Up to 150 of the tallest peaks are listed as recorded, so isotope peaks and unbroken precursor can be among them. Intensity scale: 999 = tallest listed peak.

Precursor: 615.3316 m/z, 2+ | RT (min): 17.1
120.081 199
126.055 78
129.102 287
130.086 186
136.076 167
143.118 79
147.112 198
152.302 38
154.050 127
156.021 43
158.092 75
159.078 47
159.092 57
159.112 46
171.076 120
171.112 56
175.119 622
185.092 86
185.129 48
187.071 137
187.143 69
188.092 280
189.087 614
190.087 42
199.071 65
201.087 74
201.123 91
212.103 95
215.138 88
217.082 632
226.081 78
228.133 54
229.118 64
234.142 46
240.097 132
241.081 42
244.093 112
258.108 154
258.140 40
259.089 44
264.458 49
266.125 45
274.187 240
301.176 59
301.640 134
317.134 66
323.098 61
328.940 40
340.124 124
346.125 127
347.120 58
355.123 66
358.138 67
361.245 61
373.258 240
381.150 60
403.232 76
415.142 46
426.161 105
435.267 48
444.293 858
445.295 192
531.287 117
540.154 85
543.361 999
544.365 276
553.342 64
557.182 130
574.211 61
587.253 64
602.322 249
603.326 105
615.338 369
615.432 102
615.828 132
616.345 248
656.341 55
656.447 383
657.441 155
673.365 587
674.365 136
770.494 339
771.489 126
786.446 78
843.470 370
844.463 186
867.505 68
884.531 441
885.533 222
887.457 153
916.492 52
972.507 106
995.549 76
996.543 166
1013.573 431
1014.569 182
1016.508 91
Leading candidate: SEENNLVAVVR [0.99]
Modified residues: none | Molecular formula: C51H88N16O19 | Error: +6.1 ppm | Bond coverage: 9 of 10 | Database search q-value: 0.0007
Peak labels:
mz,ion
175.119,y(1)+
274.187,y(2)+
373.258,y(3)+
444.293,y(4)+
543.361,y(5)+
656.447,y(6)+
770.494,y(7)+
884.531,y(8)+
1013.573,y(9)+
217.082,b(2)+
346.125,b(3)+
574.211,b(5)+
158.092,y(1)-NH3+
867.505,y(8)-NH3+
996.543,y(9)-NH3+
199.071,b(2)-H2O+
557.182,b(5)-NH3+
189.087,a(2)+
143.118,internal VA-CO
171.112,internal VA
226.081,internal EN-H2O
228.133,internal NL
244.093,internal EN
340.124,internal ENN-H2O
358.138,internal ENN
445.295,y(4)+ M+1
544.365,y(5)+ M+1
885.533,y(8)+ M+1
1014.569,y(9)+ M+1

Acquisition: Proteolytic enzyme: trypsin. Precursors were fragmented using HCD; instrument: Q Exactive HF.